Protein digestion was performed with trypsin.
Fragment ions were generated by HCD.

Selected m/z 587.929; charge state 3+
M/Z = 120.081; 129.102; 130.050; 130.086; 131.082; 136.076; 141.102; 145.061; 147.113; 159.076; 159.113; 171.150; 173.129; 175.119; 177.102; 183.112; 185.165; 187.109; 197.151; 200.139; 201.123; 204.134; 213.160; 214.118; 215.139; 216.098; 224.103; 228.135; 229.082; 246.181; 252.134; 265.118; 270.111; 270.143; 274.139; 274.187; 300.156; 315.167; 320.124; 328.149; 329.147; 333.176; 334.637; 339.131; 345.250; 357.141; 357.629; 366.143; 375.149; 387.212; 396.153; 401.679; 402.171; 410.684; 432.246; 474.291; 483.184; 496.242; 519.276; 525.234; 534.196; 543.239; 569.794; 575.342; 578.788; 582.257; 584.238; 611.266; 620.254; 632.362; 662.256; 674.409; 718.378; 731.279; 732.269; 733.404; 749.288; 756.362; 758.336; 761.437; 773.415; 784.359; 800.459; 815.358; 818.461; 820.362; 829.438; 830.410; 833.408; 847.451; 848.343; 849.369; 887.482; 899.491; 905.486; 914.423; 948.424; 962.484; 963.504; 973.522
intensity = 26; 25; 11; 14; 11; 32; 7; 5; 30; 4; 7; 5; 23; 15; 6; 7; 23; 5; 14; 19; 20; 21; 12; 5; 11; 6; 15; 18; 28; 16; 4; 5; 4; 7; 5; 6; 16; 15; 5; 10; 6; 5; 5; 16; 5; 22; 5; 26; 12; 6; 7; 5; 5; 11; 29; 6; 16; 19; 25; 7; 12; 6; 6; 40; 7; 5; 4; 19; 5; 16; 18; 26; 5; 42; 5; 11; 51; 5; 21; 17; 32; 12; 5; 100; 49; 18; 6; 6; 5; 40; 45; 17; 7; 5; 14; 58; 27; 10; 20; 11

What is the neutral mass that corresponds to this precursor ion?
1760.765 Da, where the mass equals 3 times (m/z − 1.00728).

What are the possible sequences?
DRM(+15.99)DQSVVGFDYEGK
Estimated confidence: 99%

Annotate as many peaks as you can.
120.081 immonium F, 129.102 y1-H2O, 130.086 y1-NH3, 136.076 immonium Y, 147.113 y1, 187.109 y2-NH3, 204.134 y2, 315.167 y3-H2O, 320.124 int. GFD, 333.176 y3, 366.143 b6-H2O 2+, 375.149 b6 2+, 483.184 int. GFDY, 496.242 y4, 534.196 b4, 582.257 precursor-NH3 3+, 611.266 y5, 662.256 b5, 731.279 b6-H2O, 732.269 b6-NH3, 749.288 b6, 758.336 y6, 784.359 b7-CH4SO, 815.358 y7, 914.423 y8

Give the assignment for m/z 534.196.
The m/z 534.196 peak is b4, meaning the first 4 residues (DRMD), charge 1+.

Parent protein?
Src substrate protein p85 (CTTN1, A0A2B4SRY8), residues 96 to 110.